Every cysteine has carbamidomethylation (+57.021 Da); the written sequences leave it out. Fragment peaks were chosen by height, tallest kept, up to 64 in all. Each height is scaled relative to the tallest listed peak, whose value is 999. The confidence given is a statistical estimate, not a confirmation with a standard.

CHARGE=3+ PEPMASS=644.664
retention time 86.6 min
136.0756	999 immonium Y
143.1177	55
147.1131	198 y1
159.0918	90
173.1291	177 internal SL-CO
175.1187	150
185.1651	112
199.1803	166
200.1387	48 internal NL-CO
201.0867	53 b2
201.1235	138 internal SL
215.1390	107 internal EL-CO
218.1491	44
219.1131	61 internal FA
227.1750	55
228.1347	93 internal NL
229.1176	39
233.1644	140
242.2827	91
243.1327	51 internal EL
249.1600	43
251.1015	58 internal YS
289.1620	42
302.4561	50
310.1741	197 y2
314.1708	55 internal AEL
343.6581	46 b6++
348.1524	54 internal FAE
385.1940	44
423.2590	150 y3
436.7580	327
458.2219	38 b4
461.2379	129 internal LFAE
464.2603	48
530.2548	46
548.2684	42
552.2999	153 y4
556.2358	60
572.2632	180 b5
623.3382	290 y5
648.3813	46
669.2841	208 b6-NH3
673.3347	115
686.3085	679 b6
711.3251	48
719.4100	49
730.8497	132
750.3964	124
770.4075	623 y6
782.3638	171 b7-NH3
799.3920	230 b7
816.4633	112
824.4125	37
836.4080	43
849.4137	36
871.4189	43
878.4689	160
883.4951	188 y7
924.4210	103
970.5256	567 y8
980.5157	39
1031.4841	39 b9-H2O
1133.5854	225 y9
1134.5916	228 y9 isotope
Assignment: (ac)-ASKENNLYSLFAELYK
Reliability: 99%
PTMs: acetylation on the N-terminus; Elemental formula: C89H134N20O28; Calculated monoisotopic mass: 1930.9676 Da; Bond coverage: 13 of 15; Stretches of unproven order: A1-S2, K3-E4

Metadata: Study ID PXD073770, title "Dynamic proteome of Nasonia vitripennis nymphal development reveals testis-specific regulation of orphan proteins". Origin (species): Nasonia vitripennis. Protease: trypsin. Acquired on Q Exactive HF.